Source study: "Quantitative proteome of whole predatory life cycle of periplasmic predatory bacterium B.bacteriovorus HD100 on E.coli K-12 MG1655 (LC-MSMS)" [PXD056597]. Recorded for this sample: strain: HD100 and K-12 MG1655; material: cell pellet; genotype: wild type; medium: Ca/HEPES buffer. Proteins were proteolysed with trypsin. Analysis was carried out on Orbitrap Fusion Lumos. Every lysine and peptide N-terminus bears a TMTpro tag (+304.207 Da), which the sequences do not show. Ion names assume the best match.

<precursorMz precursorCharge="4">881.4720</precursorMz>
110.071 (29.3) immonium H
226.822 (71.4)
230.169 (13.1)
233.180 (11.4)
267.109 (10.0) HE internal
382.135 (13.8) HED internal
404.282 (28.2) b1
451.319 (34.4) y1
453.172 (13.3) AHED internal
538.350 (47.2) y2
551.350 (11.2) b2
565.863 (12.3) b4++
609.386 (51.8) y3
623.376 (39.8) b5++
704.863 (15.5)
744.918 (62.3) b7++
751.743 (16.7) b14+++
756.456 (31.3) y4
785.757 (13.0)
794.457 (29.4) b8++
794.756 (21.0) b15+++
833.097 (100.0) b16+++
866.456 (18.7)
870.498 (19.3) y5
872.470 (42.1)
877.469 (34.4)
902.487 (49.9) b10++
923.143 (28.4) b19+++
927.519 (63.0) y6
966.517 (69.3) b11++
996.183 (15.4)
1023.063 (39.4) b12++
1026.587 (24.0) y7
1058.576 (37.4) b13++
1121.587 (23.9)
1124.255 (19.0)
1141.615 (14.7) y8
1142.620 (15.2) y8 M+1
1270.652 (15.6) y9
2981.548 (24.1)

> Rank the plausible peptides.
VFFKDQDVTDQIAHEDVGNFASK
Conf.: 0.99
Alternative assignments: none

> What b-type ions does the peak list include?
b1, b2, b4, b5, b7, b8, b10, b11, b12, b13, b14, b15, b16 and b19.